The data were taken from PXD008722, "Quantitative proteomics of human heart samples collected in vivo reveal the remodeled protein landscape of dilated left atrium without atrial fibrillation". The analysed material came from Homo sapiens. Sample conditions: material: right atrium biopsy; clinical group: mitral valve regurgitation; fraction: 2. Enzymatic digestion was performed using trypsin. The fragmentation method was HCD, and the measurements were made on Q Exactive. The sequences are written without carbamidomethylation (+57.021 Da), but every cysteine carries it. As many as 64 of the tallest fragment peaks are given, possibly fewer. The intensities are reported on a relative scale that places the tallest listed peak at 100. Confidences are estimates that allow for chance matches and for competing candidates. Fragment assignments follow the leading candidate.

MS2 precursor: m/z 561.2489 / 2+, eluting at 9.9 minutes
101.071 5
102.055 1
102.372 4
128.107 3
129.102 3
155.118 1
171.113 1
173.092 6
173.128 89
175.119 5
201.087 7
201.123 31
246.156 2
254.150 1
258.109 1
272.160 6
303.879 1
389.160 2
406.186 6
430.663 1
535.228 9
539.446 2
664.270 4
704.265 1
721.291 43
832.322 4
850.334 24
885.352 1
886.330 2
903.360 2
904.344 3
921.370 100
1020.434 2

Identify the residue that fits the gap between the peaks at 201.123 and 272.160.
The match is alanine (A): gap 71.037, residue mass 71.037.

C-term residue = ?
R = arginine.

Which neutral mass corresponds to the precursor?
Neutral mass = 2 × (m/z − 1.00728) = 1120.483 Da.

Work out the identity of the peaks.
102.055: imm. E, 171.113: VA internal, 173.092: AE-CO internal, 173.128: a2+, 175.119: y1+, 201.087: AE internal, 201.123: b2+, 246.156: y2+, 254.150: b3-H2O+, 258.109: AEG internal, 272.160: b3+, 389.160: y3-NH3+, 406.186: y3+, 535.228: y4+, 664.270: y5+, 704.265: y6-NH3+, 721.291: y6+, 832.322: y7-H2O+, 850.334: y7+, 903.360: y8-H2O+, 904.344: y8-NH3+, 921.370: y8+, 1020.434: y9+

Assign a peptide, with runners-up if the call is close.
{"TVAEGEECAR": "99%"}

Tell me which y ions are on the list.
y1, y2, y3, y4, y5, y6, y7, y8 and y9.

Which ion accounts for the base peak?
mz=921.370; ion=y8+; description=the last 8 residues (AEGEECAR), charge 1+